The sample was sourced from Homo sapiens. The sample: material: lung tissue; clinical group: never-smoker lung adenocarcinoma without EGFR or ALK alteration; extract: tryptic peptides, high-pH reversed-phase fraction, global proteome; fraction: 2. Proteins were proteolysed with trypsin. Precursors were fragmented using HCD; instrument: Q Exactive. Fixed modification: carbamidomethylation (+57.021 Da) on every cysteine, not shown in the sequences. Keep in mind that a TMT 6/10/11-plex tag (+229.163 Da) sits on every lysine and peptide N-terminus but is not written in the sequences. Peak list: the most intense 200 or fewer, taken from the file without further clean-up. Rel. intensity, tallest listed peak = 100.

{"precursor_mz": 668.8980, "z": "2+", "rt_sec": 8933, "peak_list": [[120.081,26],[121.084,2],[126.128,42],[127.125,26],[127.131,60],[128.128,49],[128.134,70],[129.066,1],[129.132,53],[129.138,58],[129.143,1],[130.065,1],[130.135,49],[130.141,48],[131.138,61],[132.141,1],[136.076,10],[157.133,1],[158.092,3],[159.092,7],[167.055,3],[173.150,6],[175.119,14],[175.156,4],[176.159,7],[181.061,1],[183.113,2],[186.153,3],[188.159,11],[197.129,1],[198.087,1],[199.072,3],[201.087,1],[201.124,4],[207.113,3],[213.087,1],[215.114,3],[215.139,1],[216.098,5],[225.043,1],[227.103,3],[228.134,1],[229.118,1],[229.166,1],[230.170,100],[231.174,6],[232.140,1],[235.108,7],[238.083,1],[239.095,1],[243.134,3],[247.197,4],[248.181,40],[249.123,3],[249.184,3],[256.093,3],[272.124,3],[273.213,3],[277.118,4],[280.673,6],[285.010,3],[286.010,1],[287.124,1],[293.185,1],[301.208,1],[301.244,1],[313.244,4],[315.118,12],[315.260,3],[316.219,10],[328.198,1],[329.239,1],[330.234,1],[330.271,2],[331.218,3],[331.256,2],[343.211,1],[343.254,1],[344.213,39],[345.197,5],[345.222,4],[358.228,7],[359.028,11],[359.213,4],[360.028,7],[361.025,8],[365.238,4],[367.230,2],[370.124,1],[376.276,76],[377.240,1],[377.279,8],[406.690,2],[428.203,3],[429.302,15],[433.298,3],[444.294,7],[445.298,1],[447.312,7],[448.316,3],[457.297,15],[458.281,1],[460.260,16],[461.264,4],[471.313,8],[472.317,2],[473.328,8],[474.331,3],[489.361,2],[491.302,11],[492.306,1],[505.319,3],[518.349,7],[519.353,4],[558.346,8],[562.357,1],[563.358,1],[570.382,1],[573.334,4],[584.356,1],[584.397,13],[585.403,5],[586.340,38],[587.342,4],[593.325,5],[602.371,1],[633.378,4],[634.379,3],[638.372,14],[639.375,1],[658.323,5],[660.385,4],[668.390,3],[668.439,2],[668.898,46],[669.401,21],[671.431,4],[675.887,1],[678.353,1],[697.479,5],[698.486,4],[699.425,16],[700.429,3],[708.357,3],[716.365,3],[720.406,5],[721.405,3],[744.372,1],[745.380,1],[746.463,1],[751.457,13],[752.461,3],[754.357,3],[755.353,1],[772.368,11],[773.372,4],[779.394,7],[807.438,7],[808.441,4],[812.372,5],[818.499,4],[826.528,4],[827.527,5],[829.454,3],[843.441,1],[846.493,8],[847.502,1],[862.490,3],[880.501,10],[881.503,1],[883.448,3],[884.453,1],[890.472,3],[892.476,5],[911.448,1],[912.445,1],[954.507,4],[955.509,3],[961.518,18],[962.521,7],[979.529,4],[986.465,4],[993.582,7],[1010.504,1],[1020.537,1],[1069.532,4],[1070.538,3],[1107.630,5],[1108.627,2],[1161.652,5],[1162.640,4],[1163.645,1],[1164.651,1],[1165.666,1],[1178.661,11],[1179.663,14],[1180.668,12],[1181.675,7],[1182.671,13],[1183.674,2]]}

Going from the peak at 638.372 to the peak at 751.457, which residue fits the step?
With a residue mass of 113.084, leucine or isoleucine (L/I) matches the gap of 113.085.

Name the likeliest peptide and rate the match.
NIELFDK (99%)

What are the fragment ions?
376.276 (y1) | 491.302 (y2) | 638.372 (y3) | 751.457 (y4) | 880.501 (y5) | 993.582 (y6) | 344.213 (b1) | 457.297 (b2) | 586.340 (b3) | 699.425 (b4) | 846.493 (b5) | 961.518 (b6) | 367.230 (y4-H2O^2) | 862.490 (y5-H2O) | 316.219 (a1) | 429.302 (a2) | 558.346 (a3) | 671.431 (a4) | 818.499 (a5) | 660.385 (precursor-NH3^2) | 668.898 (precursor^2) | 120.081 (imm. F) | 230.170 (whole tag) | 126.128 (tag reporter) | 127.125 (tag reporter) | 127.131 (tag reporter) | 128.128 (tag reporter) | 128.134 (tag reporter) | 129.132 (tag reporter) | 129.138 (tag reporter) | 129.143 (tag reporter) | 130.135 (tag reporter) | 130.141 (tag reporter) | 131.138 (tag reporter) | 121.084 (imm. F iso1) | 132.141 (tag reporter iso1) | 231.174 (whole tag iso1) | 377.279 (y1 iso1) | 492.306 (y2 iso1) | 587.342 (b3 iso1) | 639.375 (y3 iso1) | 669.401 (precursor^2 iso1) | 700.429 (b4 iso1) | 752.461 (y4 iso1) | 847.502 (b5 iso1) | 881.503 (y5 iso1) | 962.521 (b6 iso1)

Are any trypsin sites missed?
None present.